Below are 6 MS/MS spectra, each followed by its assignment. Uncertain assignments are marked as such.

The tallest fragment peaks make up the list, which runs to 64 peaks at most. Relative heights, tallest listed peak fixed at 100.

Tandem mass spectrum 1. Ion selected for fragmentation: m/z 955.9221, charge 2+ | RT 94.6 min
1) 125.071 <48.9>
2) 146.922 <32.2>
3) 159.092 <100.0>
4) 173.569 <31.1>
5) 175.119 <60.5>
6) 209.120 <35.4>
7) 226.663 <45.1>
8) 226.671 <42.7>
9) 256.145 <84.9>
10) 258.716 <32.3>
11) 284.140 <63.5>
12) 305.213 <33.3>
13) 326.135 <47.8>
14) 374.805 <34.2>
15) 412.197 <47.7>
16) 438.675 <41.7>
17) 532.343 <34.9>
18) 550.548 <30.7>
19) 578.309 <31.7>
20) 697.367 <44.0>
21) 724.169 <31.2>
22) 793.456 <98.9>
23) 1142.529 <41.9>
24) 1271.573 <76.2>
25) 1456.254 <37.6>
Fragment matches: 175.119 y1, 793.456 y7, 1142.529 y10, 1271.573 y11, 326.135 b3, 412.197 int PWQ, 159.092 immonium W
Proposed sequence: [+42.0106]-ADPWQECMDYAVTLAR (very likely)
Monoisotopic mass: 1909.8339 Da | Source protein: Inositol monophosphatase 1 (IMPA1, P29218)

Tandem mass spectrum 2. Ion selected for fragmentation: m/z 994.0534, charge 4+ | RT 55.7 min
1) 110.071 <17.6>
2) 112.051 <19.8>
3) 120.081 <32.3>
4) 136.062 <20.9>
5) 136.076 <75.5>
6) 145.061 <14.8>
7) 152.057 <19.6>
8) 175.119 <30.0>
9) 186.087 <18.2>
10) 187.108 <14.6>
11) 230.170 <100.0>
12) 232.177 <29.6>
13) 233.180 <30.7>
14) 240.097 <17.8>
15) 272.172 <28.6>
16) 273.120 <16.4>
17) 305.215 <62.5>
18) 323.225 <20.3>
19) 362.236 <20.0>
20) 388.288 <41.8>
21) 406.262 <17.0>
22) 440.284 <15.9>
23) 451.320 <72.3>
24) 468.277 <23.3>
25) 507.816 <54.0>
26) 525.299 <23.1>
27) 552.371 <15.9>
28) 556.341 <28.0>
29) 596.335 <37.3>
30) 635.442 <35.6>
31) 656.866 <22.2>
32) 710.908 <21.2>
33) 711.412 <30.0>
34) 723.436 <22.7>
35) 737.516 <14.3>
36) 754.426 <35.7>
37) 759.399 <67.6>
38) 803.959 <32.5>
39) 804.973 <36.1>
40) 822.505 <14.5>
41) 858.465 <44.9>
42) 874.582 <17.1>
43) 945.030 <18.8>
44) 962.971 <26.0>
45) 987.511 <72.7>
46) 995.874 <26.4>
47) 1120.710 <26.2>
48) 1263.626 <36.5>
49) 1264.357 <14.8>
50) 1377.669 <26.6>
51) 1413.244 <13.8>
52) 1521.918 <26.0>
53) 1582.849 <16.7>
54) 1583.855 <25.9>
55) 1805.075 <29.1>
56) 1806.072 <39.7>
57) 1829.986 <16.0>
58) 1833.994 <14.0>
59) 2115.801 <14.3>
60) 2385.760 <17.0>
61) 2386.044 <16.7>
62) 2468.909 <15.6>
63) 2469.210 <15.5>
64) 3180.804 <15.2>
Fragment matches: 175.119 y1, 272.172 y2, 874.582 y5, 1120.710 y7, 737.516 b1, 507.816 b4^2, 556.341 b5^2, 710.908 b8^2, 754.426 b9^2, 803.959 b10^2, 273.120 int SGQ, 120.081 immonium F, 136.076 immonium Y, 305.215 tag ion, 711.412 b8^2 iso1
Proposed sequence: [+304.2071]-K[+304.2071]YGGPPPDSVYSGQQPSVGTEIFVGK[+304.2071]IPR (very likely)
Monoisotopic mass: 3972.1931 Da | Source protein: Heterogeneous nuclear ribonucleoprotein Q (SYNCRIP, O60506)

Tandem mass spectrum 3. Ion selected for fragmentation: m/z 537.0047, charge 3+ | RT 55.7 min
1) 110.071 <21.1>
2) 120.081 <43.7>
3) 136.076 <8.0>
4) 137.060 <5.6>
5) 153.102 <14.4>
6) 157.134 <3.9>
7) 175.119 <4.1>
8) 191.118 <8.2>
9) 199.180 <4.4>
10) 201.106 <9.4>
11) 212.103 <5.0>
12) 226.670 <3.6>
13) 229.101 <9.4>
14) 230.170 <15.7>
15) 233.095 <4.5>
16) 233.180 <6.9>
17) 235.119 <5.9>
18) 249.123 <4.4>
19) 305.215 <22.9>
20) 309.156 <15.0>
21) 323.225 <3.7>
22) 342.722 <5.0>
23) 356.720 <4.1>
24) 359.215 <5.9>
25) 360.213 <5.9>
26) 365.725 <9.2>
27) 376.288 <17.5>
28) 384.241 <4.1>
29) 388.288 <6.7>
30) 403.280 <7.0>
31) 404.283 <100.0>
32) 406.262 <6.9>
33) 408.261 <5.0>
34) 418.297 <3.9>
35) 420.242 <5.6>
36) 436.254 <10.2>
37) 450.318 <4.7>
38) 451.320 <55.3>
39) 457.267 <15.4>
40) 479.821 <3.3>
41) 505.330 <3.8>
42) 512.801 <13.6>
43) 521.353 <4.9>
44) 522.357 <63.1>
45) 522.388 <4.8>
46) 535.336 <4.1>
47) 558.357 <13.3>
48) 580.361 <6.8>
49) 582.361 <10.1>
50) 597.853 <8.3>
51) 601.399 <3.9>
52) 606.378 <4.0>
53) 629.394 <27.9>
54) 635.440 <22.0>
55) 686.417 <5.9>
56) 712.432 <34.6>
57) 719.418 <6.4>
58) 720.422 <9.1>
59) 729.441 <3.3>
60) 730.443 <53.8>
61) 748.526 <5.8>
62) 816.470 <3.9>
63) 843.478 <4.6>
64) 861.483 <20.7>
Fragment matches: 451.320 y1, 522.357 y2, 635.440 y3, 748.526 y4, 404.283 b1, 558.357 b3, 629.394 b4, 730.443 b5, 861.483 b6, 505.330 y2-NH3, 712.432 b5-H2O, 843.478 b6-H2O, 376.288 a1, 601.399 a4, 233.095 int TM, 305.215 tag ion
Proposed sequence: [+304.2071]-VPGATMLLAK[+304.2071] (near certain)
Monoisotopic mass: 1607.9930 Da | Source protein: Methylmalonate-semialdehyde/malonate-semialdehyde dehydrogenase [acylating], mitochondrial (ALDH6A1, Q02252)

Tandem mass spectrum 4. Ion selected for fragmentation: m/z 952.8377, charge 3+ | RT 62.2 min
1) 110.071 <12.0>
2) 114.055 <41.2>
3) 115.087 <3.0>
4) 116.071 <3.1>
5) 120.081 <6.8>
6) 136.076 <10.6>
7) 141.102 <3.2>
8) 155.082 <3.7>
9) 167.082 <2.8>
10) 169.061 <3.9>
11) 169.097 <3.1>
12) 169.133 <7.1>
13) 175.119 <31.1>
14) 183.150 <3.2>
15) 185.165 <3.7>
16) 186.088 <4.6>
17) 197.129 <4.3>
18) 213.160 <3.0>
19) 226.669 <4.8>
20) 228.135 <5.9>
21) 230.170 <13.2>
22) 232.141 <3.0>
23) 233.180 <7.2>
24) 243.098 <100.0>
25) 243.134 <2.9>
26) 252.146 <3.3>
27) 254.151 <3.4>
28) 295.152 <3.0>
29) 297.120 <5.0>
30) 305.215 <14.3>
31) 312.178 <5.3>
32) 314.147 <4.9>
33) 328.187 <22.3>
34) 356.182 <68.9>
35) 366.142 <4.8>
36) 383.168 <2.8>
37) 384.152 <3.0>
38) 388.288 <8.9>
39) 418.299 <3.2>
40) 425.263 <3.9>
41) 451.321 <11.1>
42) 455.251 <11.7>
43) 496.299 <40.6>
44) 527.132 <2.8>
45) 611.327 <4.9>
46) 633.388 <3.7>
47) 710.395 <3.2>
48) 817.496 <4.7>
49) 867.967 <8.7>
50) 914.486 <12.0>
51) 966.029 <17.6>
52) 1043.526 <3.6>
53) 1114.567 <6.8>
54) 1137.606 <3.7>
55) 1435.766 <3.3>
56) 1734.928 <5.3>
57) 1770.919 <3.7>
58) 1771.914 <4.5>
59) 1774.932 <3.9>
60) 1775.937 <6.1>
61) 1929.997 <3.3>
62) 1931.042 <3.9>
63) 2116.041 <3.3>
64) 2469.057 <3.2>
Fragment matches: 175.119 y1, 312.178 y2, 425.263 y3, 496.299 y4, 611.327 y5, 710.395 y6, 914.486 y8, 1043.526 y9, 1114.567 y10, 1734.928 y13, 867.967 y13^2, 1931.042 y15, 966.029 y15^2, 1137.606 y19^2, 114.055 b1, 243.098 b2, 356.182 b3, 455.251 b4, 295.152 y2-NH3, 328.187 a3, 141.102 int AP-CO, 169.097 int AP, 169.133 int PV-CO, 185.165 int LV-CO, 186.088 int QG, 197.129 int PV, 213.160 int LV, 228.135 int VQ, 243.134 int EL, 254.151 int PVG, 314.147 int QGQ, 633.388 int K[+304.2071]AE, 817.496 int PVGMK[+304.2071], 110.071 immonium H, 120.081 immonium F, 305.215 tag ion
Proposed sequence: [+42.0106]-AELVQGQSAPVGMK[+304.2071]AEGFVDALHR (near certain)
Monoisotopic mass: 2855.4925 Da | Source protein: Far upstream element-binding protein 3 (FUBP3, Q96I24)

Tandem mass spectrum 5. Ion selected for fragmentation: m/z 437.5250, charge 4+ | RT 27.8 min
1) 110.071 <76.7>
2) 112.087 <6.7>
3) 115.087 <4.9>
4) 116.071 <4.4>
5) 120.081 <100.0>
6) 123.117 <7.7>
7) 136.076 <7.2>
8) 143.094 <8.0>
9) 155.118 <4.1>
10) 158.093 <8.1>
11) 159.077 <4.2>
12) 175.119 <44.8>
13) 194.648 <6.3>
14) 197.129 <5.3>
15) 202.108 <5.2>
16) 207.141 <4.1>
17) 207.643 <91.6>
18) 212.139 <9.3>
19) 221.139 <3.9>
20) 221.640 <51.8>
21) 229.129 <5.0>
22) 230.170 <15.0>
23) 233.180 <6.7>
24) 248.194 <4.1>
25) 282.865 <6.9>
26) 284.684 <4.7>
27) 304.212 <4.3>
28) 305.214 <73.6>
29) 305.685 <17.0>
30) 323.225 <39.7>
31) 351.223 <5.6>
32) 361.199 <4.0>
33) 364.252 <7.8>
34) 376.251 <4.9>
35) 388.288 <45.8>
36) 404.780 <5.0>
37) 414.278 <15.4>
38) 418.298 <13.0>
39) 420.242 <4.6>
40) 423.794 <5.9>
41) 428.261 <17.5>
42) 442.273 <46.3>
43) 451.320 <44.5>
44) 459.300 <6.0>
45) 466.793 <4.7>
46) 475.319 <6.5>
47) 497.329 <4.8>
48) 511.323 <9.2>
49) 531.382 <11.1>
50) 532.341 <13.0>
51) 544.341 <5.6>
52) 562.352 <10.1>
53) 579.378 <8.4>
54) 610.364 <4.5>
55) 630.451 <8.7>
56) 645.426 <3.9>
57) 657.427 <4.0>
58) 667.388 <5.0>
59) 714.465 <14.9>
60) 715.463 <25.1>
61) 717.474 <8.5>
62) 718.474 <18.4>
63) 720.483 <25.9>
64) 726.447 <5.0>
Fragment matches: 175.119 y1, 361.199 y2, 418.298 b1, 323.225 b3^2, 532.341 b7^2, 158.093 y1-NH3, 229.129 y3-NH3^2, 667.388 y5-NH3, 110.071 immonium H, 112.087 immonium R-NH3, 305.214 tag ion
Proposed sequence: [+304.2071]-LARAPLHPLLWR (likely)

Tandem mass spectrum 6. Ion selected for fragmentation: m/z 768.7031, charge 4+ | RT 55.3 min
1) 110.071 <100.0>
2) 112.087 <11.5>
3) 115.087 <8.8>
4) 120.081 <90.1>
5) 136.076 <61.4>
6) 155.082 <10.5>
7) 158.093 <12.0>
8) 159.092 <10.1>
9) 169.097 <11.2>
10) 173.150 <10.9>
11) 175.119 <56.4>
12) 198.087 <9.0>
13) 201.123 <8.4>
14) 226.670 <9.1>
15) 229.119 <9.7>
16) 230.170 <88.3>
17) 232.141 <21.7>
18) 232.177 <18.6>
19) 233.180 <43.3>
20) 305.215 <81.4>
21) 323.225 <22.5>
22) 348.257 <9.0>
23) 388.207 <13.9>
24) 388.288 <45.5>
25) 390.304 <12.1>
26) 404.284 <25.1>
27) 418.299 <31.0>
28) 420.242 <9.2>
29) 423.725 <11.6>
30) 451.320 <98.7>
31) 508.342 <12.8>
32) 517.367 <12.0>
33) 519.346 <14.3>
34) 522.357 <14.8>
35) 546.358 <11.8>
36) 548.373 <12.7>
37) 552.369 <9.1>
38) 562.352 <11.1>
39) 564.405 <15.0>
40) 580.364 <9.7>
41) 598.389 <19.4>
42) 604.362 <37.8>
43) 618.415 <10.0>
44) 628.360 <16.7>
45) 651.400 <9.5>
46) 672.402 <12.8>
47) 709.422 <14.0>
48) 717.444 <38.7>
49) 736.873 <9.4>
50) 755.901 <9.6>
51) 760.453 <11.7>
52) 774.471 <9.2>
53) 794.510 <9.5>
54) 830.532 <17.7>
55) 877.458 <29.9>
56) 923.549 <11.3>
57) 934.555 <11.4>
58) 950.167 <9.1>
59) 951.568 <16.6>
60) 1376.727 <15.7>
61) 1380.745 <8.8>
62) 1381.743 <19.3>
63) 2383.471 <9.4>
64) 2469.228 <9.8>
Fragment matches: 451.320 y1, 598.389 y2, 418.299 b1, 519.346 b2, 618.415 b3, 794.510 y4-CH4SO, 923.549 y5-CH4SO, 390.304 a1, 120.081 immonium F, 305.215 tag ion
Proposed sequence: [+304.2071]-LTVVK[+304.2071]QEDK[+304.2071]MEM[+15.9949]LFK[+304.2071] (toss-up); else [+304.2071]-LTVVK[+304.2071]QEDK[+304.2071]M[+15.9949]EMLFK[+304.2071] (long shot)
The peaks do not settle the modification site.
Source protein: Protein transport protein Sec24C (SEC24C, P53992)

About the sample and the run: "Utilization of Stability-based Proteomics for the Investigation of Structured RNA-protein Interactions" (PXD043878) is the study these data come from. The material is from Homo sapiens. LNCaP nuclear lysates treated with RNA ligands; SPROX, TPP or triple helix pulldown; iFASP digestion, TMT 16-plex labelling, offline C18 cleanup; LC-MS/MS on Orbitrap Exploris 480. Sample conditions: strain: LNCaP; material: nuclear lysate. Digestion protease: trypsin. Tandem mass spectra were obtained on Orbitrap Exploris 480 by means of HCD fragmentation.